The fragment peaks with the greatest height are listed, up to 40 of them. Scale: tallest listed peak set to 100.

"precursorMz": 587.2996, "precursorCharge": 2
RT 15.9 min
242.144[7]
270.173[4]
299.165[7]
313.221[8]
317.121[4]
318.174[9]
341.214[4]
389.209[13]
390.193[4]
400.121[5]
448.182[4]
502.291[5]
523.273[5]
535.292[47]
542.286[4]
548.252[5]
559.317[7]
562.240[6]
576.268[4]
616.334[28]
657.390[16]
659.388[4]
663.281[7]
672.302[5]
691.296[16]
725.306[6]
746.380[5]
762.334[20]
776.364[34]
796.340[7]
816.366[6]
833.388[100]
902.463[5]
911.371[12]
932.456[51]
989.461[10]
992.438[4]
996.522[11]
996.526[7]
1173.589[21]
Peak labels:
- b3, 242.144
- internal IAN, 299.165
- a4, 313.221
- y3, 318.174
- b4, 341.214
- y4, 389.209
- y5, 502.291
- y11²⁺, 523.273
- y6-NH3, 542.286
- y6, 559.317
- y7, 616.334
- b8, 672.302
- y8, 776.364
- y9-NH3, 816.366
- y9, 833.388
- y10, 932.456
- p, 1173.589
Call: AGIVGC[Carbamidomethyl]GGIANGK
Confidence: 0.99
Modified residues: carbamidomethylation on C6; Chemical formula: C48H84N16O16S; Monoisotopic mass: 1172.5972 Da; Precursor mass error: -10.7 ppm; Explained intensity: 60%; Cleavages seen: 9 of 12; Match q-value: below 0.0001; Measured neutral mass: 1172.585 Da; Order not shown by the fragments: A1-G2, N11-K13

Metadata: Proteolysis: trypsin.